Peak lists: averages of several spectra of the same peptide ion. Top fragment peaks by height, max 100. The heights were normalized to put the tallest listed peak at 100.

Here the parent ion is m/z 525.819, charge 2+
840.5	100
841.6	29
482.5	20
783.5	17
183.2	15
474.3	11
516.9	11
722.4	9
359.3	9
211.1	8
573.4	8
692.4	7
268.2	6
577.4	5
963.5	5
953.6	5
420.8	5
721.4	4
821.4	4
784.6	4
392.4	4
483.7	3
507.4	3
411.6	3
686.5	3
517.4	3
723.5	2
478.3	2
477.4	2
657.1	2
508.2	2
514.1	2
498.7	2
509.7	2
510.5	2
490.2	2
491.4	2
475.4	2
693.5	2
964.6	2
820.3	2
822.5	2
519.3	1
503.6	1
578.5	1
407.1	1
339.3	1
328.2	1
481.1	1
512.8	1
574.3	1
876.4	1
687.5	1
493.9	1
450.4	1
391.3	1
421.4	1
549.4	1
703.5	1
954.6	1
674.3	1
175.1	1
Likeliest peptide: PIGPLVDALR
Confidence in the match: 0.99
Next best: nothing close
Monoisotopic mass: 1049.6233 Da
Explained intensity: 73%
Source protein: Pentafunctional AROM polypeptide (aro1, Q9P7R0)
Protein positions: 522-531
Taxon: Schizosaccharomyces pombe
Order not fixed by the main ion series: A8-R10
Peak identities:
ion	m/z
a(2)	183.2
b(2)	211.1
b(3)	268.2
y(3)	359.3
y(7)++	392.4
y(8)++	420.8
y(4)	474.3
y(4) isotope	475.4
y(9)++	477.4
b(5)	478.3
prec-H2O++	516.9
y(5)	573.4
y(5) isotope	574.3
b(6)	577.4
b(6) isotope	578.5
y(6)	686.5
y(6) isotope	687.5
b(7)	692.4
b(7) isotope	693.5
y(7)	783.5
y(7) isotope	784.6
y(8)	840.5
y(8) isotope	841.6
y(9)	953.6
y(9) isotope	954.6

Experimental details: Organism of origin: Schizosaccharomyces pombe. Frag. method: CID. Fragments were measured at unit resolution, so match them within 0.5 m/z.